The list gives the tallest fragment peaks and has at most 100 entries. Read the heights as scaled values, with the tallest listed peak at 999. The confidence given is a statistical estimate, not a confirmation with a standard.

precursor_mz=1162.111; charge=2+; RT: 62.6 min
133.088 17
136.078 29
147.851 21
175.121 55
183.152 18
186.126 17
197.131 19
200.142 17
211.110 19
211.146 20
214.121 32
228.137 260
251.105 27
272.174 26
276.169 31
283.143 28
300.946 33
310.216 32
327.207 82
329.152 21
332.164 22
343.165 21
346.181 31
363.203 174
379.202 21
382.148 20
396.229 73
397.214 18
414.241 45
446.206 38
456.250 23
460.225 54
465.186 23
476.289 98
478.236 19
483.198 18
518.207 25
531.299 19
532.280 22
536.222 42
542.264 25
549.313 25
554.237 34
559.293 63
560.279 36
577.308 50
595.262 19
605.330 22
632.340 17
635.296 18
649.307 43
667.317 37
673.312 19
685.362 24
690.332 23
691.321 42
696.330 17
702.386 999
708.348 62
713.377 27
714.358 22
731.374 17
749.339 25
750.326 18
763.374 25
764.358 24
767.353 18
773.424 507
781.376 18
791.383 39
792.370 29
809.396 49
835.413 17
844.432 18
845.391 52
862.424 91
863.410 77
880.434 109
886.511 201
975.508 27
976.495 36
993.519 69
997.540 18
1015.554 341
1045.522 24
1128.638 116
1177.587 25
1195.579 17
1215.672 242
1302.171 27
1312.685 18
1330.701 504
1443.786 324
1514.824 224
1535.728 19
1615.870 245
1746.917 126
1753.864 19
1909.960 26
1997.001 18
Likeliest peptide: LNVSYMTAIDSIELAPEISTR
Assignment confidence: 98%
Modified residues: none
Molecular formula: C101H167N25O35S
Intensity explained: 82%
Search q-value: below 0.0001
Ion assignments: Imm-Y = 136.08 | y1 = 175.12 | int NV-CO = 186.13 | a2 = 200.14 | b2-NH3 = 211.11 | int NV = 214.12 | b2 = 228.14 | int SY = 251.11 | y2 = 276.17 | b3 = 327.21 | y3 = 363.20 | int SYM = 382.15 | b4-H2O = 396.23 | b4-NH3 = 397.21 | b4 = 414.24 | y4 = 476.29 | int SYMT = 483.20 | a5 = 549.31 | b5-H2O = 559.29 | b5-NH3 = 560.28 | b5 = 577.31 | y5 = 605.33 | y6-NH3 = 685.36 | b6-H2O = 690.33 | b6-NH3 = 691.32 | y6 = 702.39 | b6 = 708.35 | y7 = 773.42 | b7-H2O = 791.38 | b7-NH3 = 792.37 | b7 = 809.40 | b8-H2O = 862.42 | b8-NH3 = 863.41 | b8 = 880.43 | y8 = 886.51 | b9-H2O = 975.51 | b9-NH3 = 976.50 | b9 = 993.52 | y9-H2O = 997.54 | y9 = 1015.55 | y10 = 1128.64 | b11 = 1195.58 | y11 = 1215.67 | y12-H2O = 1312.69 | y12 = 1330.70 | y13 = 1443.79 | y14 = 1514.82 | y15 = 1615.87 | y16 = 1746.92 | y18 = 1997.00

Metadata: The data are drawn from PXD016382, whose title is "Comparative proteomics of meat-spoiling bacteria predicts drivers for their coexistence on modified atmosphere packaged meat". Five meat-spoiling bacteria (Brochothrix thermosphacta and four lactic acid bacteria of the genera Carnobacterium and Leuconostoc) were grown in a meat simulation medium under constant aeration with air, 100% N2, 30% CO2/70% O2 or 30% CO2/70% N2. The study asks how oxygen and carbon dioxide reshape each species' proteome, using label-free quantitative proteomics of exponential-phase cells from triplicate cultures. Sample details: material: bacterial cells; medium: meat simulation medium; time: exponential growth phase. Cleaved with trypsin. Note that the data were acquired on Q Exactive HF-X with HCD fragmentation.